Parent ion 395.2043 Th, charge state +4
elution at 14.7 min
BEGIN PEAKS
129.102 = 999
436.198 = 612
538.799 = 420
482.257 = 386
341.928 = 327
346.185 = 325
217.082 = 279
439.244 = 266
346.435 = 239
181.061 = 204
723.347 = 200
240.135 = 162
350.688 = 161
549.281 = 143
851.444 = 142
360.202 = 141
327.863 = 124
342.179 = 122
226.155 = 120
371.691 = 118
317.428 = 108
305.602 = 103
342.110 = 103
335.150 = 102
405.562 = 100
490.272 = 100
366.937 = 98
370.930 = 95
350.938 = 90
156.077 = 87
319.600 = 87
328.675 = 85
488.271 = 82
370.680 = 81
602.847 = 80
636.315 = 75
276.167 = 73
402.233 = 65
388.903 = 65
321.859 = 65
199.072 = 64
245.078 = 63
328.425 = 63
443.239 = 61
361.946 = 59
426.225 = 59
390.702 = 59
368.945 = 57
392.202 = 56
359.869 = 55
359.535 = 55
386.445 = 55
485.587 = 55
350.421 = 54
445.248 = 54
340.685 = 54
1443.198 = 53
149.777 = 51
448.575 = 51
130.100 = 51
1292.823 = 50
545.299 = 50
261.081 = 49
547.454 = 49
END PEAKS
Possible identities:
1. DEEKPKKSSLC[Carbamidomethyl]RT (99%)
Calculated mass: 1576.7879 Da
Precursor error: +0.1 ppm
Share of listed intensity explained: 30%
Termini: one end was not made by the enzyme
Fragment matches:
BEGIN PEAKS
129.102 = 999 ?
436.198 = 612 y3
538.799 = 420 y9^2
482.257 = 386 ?
341.928 = 327 ?
346.185 = 325 ?
217.082 = 279 a2
439.244 = 266 ?
346.435 = 239 ?
181.061 = 204 ?
723.347 = 200 y6
240.135 = 162 ?
350.688 = 161 ?
549.281 = 143 y4
851.444 = 142 y7
360.202 = 141 ?
327.863 = 124 ?
342.179 = 122 ?
226.155 = 120 ?
371.691 = 118 ?
317.428 = 108 ?
305.602 = 103 ?
342.110 = 103 ?
335.150 = 102 ?
405.562 = 100 ?
490.272 = 100 y8^2
366.937 = 98 ?
370.930 = 95 ?
350.938 = 90 ?
156.077 = 87 ?
319.600 = 87 ?
328.675 = 85 ?
488.271 = 82 ?
370.680 = 81 ?
602.847 = 80 y10^2
636.315 = 75 y5
276.167 = 73 y2
402.233 = 65 y10^3
388.903 = 65 ?
321.859 = 65 ?
199.072 = 64 ?
245.078 = 63 b2
328.425 = 63 ?
443.239 = 61 ?
361.946 = 59 ?
426.225 = 59 y7^2
390.702 = 59 parent-H2O^4
368.945 = 57 ?
392.202 = 56 ?
359.869 = 55 y9^3 13C
359.535 = 55 y9^3
386.445 = 55 ?
485.587 = 55 ?
350.421 = 54 ?
445.248 = 54 y11^3
340.685 = 54 ?
1443.198 = 53 ?
149.777 = 51 ?
448.575 = 51 ?
130.100 = 51 ?
1292.823 = 50 ?
545.299 = 50 ?
261.081 = 49 ?
547.454 = 49 ?
END PEAKS

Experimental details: The peptides result from digestion with Asp-N. Which instrument and fragmentation? Orbitrap Exploris 480 and HCD.